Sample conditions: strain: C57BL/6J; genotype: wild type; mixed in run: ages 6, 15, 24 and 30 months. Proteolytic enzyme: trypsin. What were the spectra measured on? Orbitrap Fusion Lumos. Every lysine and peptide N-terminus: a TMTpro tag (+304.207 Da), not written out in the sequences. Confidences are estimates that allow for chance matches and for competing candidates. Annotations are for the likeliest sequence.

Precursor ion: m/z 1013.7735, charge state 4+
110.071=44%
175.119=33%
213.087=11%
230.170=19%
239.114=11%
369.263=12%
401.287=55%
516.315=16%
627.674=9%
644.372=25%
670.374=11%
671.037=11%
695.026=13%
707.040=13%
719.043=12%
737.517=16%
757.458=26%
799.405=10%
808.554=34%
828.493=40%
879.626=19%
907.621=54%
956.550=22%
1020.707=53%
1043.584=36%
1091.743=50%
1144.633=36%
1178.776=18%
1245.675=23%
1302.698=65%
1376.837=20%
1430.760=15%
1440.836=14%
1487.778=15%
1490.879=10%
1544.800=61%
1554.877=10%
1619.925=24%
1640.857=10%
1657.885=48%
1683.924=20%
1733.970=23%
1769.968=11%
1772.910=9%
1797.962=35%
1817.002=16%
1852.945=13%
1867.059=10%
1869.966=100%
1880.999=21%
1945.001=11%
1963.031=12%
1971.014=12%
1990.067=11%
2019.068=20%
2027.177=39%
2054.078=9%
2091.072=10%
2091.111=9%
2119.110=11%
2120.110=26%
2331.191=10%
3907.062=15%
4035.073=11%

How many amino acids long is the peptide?
32 amino acid residues.

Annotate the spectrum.
m/z 175.119: y1 +R
m/z 401.287: y3 +II
m/z 516.315: y4 +D
m/z 644.372: y5 +Q
m/z 757.458: y6 +I
m/z 828.493: y7 +A
m/z 956.550: y8 +Q
m/z 1043.584: y9 +S
m/z 1144.633: y10 +T
m/z 1245.675: y11 +T
m/z 1302.698: y12 +G
m/z 1430.760: y13 +Q
m/z 1487.778: y14 +G
m/z 1544.800: y15 +G
m/z 1657.885: y16 +I
m/z 1772.910: y17 +D
m/z 1869.966: y18 +P
m/z 1971.014: y19 +T
m/z 737.517: b1 +K
m/z 369.263: b1(2+)
m/z 808.554: b2 +A
m/z 907.621: b3 +V
m/z 1020.707: b4 +L
m/z 1091.743: b5 +A
m/z 1178.776: b6 +S
m/z 1440.836: b8 +M(ox)D
m/z 1554.877: b9 +N
m/z 1683.924: b10 +E
m/z 1797.962: b11 +N
m/z 1945.001: b12 +M(ox)
m/z 1640.857: y16-NH3
m/z 1852.945: y18-NH3
m/z 1376.837: b8-CH4SO
m/z 1490.879: b9-CH4SO
m/z 1619.925: b10-CH4SO
m/z 1733.970: b11-CH4SO
m/z 1880.999: b12-CH4SO
m/z 2119.110: b14-CH4SO
m/z 2331.191: b16-CH4SO
m/z 879.626: a3
m/z 1769.968: a11
m/z 213.087: internal PD
m/z 239.114: internal HT
m/z 110.071: H immonium
m/z 2120.110: b14-CH4SO iso1

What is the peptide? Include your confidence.
1) KAVLASM(ox)DNENM(ox)HTPDIGGQGTTSQAIQDIIR (secure)

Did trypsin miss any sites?
1 (after K1).

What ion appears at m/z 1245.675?
m/z 1245.675 = y11; the last 11 residues (TTSQAIQDIIR), charge 1+.

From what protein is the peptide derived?
Isocitrate dehydrogenase [NAD] subunit gamma 1, mitochondrial (Idh3g, P70404), residues 350 to 381.

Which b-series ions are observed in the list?
b1, b2, b3, b4, b5, b6, b8, b9, b10, b11 and b12.